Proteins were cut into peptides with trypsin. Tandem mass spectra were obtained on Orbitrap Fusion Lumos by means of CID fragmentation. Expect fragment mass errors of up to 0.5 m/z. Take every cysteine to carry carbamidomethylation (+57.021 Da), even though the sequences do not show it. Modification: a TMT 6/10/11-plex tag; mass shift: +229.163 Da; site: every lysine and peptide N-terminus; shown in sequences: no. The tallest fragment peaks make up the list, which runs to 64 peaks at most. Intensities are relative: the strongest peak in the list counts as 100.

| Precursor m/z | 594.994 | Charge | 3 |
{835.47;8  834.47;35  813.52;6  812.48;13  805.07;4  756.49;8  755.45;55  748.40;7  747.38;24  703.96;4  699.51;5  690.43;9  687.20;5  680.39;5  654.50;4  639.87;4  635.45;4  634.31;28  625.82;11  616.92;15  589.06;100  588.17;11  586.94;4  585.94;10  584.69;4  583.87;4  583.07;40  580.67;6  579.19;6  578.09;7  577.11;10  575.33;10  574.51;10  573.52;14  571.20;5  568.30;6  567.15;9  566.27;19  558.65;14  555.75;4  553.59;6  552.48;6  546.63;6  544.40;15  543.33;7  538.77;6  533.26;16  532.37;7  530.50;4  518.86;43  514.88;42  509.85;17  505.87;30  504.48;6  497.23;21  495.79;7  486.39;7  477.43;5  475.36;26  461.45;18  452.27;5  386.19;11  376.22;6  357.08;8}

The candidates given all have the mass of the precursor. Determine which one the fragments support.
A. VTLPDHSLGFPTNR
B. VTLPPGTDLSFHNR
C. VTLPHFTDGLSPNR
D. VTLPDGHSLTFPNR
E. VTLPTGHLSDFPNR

D, VTLPDGHSLTFPNR. The counts of b and y ions that match are 8 for A, 4 for B, 7 for C, 16 for D and 8 for E.

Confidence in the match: 0.99
Peaks accounted for: 386.19 y3; 475.36 b7^2+; 505.87 y9-18^2+; 509.85 b8-18^2+; 514.88 y9^2+; 518.86 b8^2+; 533.26 y4; 543.33 b3; 566.27 b9-18^2+; 575.33 b9^2+; 589.06 p-18^3+; 616.92 b10-18^2+; 625.82 b10^2+; 634.31 y5; 635.45 y5 13C; 690.43 b11-18^2+; 747.38 y6; 748.40 y6 13C; 755.45 b5; 756.49 b5 13C; 812.48 b6; 813.52 b6 13C; 834.47 y7; 835.47 y7 13C